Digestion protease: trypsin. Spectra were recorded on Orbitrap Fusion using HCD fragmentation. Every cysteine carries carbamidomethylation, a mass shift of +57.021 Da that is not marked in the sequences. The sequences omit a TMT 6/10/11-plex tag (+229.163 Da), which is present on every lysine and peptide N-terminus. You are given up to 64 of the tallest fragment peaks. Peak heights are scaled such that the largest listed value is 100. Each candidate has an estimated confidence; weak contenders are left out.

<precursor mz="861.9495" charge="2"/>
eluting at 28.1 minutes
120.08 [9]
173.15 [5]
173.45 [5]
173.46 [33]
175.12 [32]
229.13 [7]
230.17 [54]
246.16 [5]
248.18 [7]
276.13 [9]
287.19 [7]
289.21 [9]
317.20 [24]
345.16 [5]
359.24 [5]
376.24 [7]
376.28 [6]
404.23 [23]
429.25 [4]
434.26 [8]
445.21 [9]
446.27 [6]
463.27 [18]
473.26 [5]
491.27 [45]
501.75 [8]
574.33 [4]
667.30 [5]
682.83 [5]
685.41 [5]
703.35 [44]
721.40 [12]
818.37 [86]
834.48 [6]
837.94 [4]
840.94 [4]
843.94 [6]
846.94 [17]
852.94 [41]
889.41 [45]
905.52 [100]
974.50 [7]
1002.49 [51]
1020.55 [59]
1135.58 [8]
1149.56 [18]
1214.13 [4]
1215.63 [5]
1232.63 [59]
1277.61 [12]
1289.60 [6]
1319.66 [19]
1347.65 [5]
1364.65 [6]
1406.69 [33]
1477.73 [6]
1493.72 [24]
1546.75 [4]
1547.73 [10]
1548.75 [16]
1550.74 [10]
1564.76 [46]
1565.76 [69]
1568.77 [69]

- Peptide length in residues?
  14 residues.

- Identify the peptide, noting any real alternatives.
  * SSSPDDAIFQSLAR 99%

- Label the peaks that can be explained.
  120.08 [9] Imm-F
173.15 [5] unknown
173.45 [5] unknown
173.46 [33] unknown
175.12 [32] y1
229.13 [7] y2-NH3
230.17 [54] intact tag
246.16 [5] y2
248.18 [7] unknown
276.13 [9] int FQ
287.19 [7] unknown
289.21 [9] a1
317.20 [24] b1
345.16 [5] unknown
359.24 [5] y3
376.24 [7] a2
376.28 [6] unknown
404.23 [23] b2
429.25 [4] y4-NH3
434.26 [8] unknown
445.21 [9] unknown
446.27 [6] y4
463.27 [18] a3
473.26 [5] b3-H2O
491.27 [45] b3
501.75 [8] unknown
574.33 [4] y5
667.30 [5] unknown
682.83 [5] unknown
685.41 [5] unknown
703.35 [44] b5
721.40 [12] y6
818.37 [86] b6
834.48 [6] y7
837.94 [4] unknown
840.94 [4] unknown
843.94 [6] unknown
846.94 [17] unknown
852.94 [41] prec-H2O++
889.41 [45] b7
905.52 [100] y8
974.50 [7] a8
1002.49 [51] b8
1020.55 [59] y9
1135.58 [8] y10
1149.56 [18] b9
1214.13 [4] unknown
1215.63 [5] unknown
1232.63 [59] y11
1277.61 [12] b10
1289.60 [6] unknown
1319.66 [19] y12
1347.65 [5] unknown
1364.65 [6] b11
1406.69 [33] y13
1477.73 [6] b12
1493.72 [24] unknown
1546.75 [4] unknown
1547.73 [10] unknown
1548.75 [16] unknown
1550.74 [10] unknown
1564.76 [46] unknown
1565.76 [69] unknown
1568.77 [69] unknown

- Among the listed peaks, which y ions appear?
  y1, y2, y3, y4, y5, y6, y7, y8, y9, y10, y11, y12 and y13.

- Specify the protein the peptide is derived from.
  Carboxypeptidase E (CPE, P16870), residues 270 to 283.

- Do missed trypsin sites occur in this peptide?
  No missed cleavages.

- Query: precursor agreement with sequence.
  The deviation from the calculated m/z of 861.9466 is +3.3 ppm.